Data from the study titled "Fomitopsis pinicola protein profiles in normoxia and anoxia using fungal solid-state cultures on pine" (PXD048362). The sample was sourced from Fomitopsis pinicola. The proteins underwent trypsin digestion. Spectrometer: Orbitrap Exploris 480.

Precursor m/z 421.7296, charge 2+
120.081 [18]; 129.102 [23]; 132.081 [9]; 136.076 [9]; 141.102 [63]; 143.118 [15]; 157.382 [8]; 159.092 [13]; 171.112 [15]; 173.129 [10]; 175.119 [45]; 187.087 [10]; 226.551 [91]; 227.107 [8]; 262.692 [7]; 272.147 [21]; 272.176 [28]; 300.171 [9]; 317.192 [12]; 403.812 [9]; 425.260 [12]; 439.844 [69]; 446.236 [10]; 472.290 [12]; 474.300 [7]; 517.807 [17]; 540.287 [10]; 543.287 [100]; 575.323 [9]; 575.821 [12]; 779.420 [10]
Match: LWPEAAR
Posterior probability: 0.90
Other candidates: none close
Modifications: none | Molecular formula: C39H59N11O10 | Monoisotopic mass: 841.4446 Da | Mass error: +0.0 ppm | Bond coverage: 4 of 6 | Neutral mass: 841.445 Da | Order taken from the database: L1-W2
Peak assignments: 159.092 immonium W, 175.119 y1, 272.147 y5^2, 272.176 a2, 300.171 b2, 317.192 y3, 446.236 y4, 543.287 y5